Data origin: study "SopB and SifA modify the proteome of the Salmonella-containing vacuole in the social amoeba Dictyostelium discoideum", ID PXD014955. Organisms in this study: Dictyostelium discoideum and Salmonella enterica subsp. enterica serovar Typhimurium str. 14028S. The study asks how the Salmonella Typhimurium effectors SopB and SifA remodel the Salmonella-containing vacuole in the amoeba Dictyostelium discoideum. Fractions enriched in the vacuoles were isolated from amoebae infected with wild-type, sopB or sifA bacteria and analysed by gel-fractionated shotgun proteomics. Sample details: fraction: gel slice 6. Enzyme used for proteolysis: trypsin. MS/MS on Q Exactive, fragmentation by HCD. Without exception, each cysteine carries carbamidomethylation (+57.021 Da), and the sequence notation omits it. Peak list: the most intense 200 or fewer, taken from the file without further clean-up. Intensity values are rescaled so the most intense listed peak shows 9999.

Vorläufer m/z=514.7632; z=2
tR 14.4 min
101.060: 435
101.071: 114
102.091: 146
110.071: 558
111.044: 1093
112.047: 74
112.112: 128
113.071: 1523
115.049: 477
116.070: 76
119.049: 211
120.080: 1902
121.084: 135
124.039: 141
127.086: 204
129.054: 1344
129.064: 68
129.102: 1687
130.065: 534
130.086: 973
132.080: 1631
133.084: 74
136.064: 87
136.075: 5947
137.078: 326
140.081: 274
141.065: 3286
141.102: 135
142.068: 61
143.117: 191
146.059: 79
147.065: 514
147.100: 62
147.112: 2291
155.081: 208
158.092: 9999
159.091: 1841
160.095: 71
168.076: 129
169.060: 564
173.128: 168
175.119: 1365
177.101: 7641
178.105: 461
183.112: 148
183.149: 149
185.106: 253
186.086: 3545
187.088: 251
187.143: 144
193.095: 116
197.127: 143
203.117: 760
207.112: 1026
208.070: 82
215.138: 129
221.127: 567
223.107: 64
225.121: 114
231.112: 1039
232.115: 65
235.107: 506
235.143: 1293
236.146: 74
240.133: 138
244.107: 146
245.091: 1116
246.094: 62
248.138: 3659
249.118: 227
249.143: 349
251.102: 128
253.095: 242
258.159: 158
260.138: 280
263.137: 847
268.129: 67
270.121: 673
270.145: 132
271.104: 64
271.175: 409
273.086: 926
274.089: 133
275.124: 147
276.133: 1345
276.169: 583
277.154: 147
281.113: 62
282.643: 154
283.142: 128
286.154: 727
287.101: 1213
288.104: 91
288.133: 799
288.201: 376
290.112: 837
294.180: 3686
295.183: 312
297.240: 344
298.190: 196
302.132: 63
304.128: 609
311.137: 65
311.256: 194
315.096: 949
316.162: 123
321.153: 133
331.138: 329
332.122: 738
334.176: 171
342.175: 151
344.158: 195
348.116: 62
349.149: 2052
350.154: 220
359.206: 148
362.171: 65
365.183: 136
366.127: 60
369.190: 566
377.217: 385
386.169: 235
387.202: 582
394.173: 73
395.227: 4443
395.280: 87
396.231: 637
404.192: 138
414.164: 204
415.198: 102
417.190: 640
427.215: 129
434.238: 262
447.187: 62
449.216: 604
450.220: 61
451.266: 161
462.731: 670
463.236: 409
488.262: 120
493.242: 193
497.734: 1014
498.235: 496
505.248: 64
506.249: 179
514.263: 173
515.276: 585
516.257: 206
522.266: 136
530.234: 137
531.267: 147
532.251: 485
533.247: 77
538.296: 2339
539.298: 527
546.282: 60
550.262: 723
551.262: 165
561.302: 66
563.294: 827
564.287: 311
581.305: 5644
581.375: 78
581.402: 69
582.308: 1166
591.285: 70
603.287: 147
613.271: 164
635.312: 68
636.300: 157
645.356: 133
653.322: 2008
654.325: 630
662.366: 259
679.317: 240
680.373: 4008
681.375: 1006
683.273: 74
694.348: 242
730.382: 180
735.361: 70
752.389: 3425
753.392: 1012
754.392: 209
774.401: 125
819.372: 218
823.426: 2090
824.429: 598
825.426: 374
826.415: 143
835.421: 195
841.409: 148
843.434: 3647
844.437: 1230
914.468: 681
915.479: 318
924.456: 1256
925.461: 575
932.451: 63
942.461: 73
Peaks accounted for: 147.112 is y1; 294.180 is y2; 395.227 is y3; 581.305 is y4; 680.373 is y5; 843.434 is y6; 914.468 is y7; 186.086 is b2; 349.149 is b3; 129.102 is y1-H2O; 130.086 is y1-NH3; 276.169 is y2-H2O; 277.154 is y2-NH3; 377.217 is y3-H2O; 563.294 is y4-H2O; 282.643 is y4-NH3++; 662.366 is y5-H2O; 826.415 is y6-NH3; 168.076 is b2-H2O; 169.060 is b2-NH3; 331.138 is b3-H2O; 332.122 is b3-NH3; 158.092 is a2; 321.153 is a3; 506.249 is p-NH3++; 207.112 is AY-CO internal; 235.107 is AY internal; 235.143 is YV-CO internal; 258.159 is VW-CO internal; 260.138 is WT-CO internal; 263.137 is YV internal; 270.121 is WT-H2O internal; 286.154 is VW internal; 288.133 is WT internal; 334.176 is AYV internal; 369.190 is VWT-H2O internal; 387.202 is VWT internal; 449.216 is YVW internal; 550.262 is YVWT internal; 120.080 is immonium F; 136.075 is immonium Y; 159.091 is immonium W; 121.084 is immonium F M+1; 137.078 is immonium Y M+1; 160.095 is immonium W M+1; 187.088 is b2 M+1; 236.146 is YV-CO internal M+1; 295.183 is y2 M+1; 350.154 is b3 M+1; 396.231 is y3 M+1; 450.220 is YVW internal M+1; 551.262 is YVWT internal M+1; 582.308 is y4 M+1; 681.375 is y5 M+1; 844.437 is y6 M+1; 915.479 is y7 M+1
Sequence: NAYVWTFK
Conf.: very high
Modifications: none; Formula: C51H69N11O12; Theoretical neutral mass: 1027.5127 Da; Mass error: -0.8 ppm; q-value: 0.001; From protein: Actin-related protein 2/3 complex subunit 1 (arcA, O96622); Order taken from the database: none